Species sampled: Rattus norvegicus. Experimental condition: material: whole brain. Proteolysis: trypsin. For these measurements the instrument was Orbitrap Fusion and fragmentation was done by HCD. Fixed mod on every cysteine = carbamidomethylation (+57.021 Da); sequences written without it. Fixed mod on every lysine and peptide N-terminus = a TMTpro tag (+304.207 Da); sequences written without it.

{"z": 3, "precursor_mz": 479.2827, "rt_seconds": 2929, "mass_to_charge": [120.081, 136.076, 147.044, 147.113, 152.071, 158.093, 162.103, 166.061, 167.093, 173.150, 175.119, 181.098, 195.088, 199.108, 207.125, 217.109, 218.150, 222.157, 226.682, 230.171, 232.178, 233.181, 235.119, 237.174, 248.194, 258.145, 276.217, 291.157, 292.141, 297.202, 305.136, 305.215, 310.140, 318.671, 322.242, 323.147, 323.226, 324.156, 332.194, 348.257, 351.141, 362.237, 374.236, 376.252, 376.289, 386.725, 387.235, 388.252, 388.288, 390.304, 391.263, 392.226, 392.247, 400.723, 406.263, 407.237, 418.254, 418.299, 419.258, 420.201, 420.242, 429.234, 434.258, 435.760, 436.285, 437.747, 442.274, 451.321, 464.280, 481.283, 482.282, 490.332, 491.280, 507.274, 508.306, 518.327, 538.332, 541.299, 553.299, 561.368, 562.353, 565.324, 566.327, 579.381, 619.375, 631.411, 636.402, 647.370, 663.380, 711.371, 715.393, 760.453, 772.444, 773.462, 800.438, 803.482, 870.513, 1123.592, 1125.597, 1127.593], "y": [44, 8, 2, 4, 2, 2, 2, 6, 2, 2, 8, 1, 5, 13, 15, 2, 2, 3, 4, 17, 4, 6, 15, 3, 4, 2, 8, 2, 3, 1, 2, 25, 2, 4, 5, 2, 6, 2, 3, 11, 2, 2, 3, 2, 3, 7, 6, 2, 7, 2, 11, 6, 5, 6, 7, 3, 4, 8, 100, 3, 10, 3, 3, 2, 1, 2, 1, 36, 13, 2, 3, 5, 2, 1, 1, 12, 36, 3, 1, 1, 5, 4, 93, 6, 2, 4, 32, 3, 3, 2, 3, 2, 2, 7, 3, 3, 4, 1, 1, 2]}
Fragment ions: y1 +K = 451.32, y2 +Q = 579.38, y3 +G = 636.40, y4 +H = 773.46, y4^2 = 387.24, y5 +P = 870.51, y5^2 = 435.76, b1 +N = 419.26, b2 +F = 566.33, b3 +P = 663.38, b4 +H = 800.44, b4^2 = 400.72, b5^2 +G = 429.23, y2-H2O = 561.37, y2-NH3 = 562.35, y3-NH3 = 619.38, a1 = 391.26, a2 = 538.33, a4 = 772.44, HG-CO internal = 167.09, HG internal = 195.09, PH-CO internal = 207.13, PH internal = 235.12, PHG internal = 292.14, HGQ internal = 323.15, PHGQ internal = 420.20, F immonium = 120.08, cleaved tag = 305.22
Proposed peptides:
- NFPHGQK, 99%
PTMs: only the fixed ones
Monoisotopic mass: 1434.8229 Da
Precursor mass error: +2.4 ppm
Backbone bonds with an ion: 6 of 6
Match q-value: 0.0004
Measured neutral mass: 1434.826 Da